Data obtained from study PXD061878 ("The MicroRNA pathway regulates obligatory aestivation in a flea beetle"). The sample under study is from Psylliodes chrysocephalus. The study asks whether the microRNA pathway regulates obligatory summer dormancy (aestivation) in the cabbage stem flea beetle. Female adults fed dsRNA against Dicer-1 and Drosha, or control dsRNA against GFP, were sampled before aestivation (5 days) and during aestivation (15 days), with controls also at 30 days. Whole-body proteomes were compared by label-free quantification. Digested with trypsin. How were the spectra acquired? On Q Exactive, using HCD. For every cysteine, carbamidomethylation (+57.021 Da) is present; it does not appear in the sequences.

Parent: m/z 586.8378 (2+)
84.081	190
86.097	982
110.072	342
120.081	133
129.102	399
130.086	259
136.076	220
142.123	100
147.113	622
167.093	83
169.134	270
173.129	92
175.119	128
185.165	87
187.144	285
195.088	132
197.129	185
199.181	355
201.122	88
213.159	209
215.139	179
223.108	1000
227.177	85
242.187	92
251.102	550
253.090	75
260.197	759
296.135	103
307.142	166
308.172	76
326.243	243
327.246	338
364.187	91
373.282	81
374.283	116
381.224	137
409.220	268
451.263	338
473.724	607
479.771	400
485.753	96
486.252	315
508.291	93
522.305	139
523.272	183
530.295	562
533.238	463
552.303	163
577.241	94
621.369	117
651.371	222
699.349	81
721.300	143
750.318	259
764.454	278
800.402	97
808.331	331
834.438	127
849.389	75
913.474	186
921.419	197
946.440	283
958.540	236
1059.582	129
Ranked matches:
  ITGHLVYELK: confident, 99%
Theoretical neutral mass: 1171.6601 Da
Mass error: +0.8 ppm
Share of listed intensity explained: 53%
Bond coverage: 8 of 9
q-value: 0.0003
Protein match: Mitochondrial 3-ketoacyl-coa thiolase (PSYICH_LOCUS5255, A0A9P0CQI2)
Measured neutral mass: 1171.661 Da
Order not fixed by the main ion series: Y7-E8
Annotated peaks: 84.081 [immonium K-NH3], 86.097 [immonium L/I], 110.072 [immonium H], 129.102 [y1-H2O], 130.086 [y1-NH3], 136.076 [immonium Y], 147.113 [y1], 167.093 [internal-GH-CO], 185.165 [internal-LV-CO], 187.144 [a2], 195.088 [internal-GH], 197.129 [b2-H2O], 213.159 [internal-LV], 215.139 [b2], 242.187 [y2-H2O], 260.197 [y2], 296.135 [internal-TGH], 308.172 [internal-GHL], 381.224 [a4], 409.220 [b4], 451.263 [y7++], 479.771 [y8++], 522.305 [b5], 530.295 [y9++], 552.303 [y4], 621.369 [b6], 651.371 [y5], 764.454 [y6], 913.474 [b8], 958.540 [y8], 1059.582 [y9]